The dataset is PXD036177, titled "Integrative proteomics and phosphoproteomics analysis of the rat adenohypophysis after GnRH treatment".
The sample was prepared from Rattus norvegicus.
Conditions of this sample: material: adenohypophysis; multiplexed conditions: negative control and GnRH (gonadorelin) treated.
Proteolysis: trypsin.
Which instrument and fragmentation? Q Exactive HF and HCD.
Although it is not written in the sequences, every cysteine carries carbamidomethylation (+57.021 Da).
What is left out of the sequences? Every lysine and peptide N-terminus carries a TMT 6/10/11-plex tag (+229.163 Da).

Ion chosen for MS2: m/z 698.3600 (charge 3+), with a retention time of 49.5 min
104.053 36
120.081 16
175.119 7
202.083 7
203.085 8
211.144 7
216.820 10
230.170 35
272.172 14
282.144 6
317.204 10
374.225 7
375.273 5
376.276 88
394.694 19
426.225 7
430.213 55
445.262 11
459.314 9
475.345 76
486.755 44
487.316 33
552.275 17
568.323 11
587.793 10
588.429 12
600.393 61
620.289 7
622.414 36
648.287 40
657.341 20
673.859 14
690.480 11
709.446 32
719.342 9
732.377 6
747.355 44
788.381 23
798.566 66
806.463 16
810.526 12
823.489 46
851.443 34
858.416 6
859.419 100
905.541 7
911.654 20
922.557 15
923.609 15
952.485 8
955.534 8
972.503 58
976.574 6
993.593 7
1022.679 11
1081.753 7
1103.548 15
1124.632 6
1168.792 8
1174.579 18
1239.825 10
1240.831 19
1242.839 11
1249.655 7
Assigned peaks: 859.419 y15-NH3^2+; 747.355 b4; 648.287 b3; 230.170 cleaved tag; 851.443 y7; 120.081 imm F; 673.859 y12^2+; 568.323 y4; 952.485 y8; 426.225 y7^2+; 175.119 y1; 1249.655 y11; 620.289 a3; 282.144 int. PPS
Rank 1: ECEVPPSLTPADVFFR
Assignment confidence: fairly high
Formula: C92[13C]4H146N21[15N]O28S
Error: +3.8 ppm
Backbone bonds with an ion: 7 of 15
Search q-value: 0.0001
Measured neutral mass: 2092.058 Da
Residues the ladder does not order: E1-E3, P6-L8, P10-D12, V13-F15